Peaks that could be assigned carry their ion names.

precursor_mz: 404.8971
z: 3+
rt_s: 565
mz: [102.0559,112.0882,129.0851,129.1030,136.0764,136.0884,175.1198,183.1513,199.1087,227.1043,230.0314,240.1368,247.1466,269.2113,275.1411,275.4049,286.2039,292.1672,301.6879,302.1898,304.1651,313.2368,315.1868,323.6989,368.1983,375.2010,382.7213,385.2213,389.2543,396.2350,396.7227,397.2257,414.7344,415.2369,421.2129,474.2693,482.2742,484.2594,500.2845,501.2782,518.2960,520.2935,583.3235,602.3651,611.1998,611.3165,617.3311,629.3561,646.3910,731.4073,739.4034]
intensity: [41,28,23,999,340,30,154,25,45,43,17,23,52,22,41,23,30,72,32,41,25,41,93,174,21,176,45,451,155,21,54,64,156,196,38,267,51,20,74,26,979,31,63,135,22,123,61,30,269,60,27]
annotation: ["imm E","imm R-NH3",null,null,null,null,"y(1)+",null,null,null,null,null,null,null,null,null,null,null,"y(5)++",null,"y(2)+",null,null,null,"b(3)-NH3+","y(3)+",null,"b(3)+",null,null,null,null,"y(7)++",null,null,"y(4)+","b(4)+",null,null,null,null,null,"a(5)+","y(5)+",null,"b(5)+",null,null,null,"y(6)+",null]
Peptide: RLDPEKVAER (firm, 99%)
PTMs: none | Chemical formula: C51H89N17O17 | Precursor error: +6.0 ppm | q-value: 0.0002

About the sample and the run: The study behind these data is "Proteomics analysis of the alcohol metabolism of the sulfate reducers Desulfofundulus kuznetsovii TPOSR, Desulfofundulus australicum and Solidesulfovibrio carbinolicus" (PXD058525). Proteolysis was carried out with trypsin. The peptide ions were fragmented by HCD; the mass spectrometer was Orbitrap Exploris 480.